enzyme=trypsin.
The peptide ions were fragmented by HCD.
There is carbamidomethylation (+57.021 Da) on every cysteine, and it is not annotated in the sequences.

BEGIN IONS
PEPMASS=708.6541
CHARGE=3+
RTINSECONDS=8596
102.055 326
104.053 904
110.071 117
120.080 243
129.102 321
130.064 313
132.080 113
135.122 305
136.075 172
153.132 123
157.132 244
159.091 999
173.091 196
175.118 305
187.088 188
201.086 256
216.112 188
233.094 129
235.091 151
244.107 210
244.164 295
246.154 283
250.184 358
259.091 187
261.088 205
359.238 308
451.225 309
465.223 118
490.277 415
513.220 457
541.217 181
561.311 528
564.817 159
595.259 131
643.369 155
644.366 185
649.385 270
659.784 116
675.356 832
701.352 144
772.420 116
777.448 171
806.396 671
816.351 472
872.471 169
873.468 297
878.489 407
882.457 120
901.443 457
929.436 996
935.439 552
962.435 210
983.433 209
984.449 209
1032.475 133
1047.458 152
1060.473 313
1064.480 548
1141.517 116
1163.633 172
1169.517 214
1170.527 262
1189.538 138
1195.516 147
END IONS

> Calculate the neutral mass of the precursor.
2122.940 Da, obtained as 3 × (m/z − 1.00728).

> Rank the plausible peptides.
AESGRSGGGGLMEEMNAMLAR
Reliability: 99%

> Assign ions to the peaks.
ion	m/z
b11	929.436
M immonium	104.053
y6	675.356
y7	806.396
y8	935.439
y9	1064.480
y5	561.311
b10	816.351
a11	901.443
y4	490.277
E immonium	102.055
b12	1060.473
y3	359.238
y1	175.118
y2	246.154
b2	201.086
y19(2+)	962.435
ME internal	261.088
a2	173.091
EE internal	259.091
y9-NH3	1047.458
y10	1195.516
a12	1032.475
b13(2+)	595.259
ME-CO internal	233.094
b11(2+)	465.223
b14(2+)	659.784

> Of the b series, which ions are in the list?
b2, b10, b11, b12, b13 and b14.

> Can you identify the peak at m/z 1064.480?
What appears at m/z 1064.480 is y9, namely the last 9 residues (EEMNAMLAR), charge 1+.

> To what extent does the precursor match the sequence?
The calculated m/z equals 708.6592; accordingly, the error equals -7.2 ppm.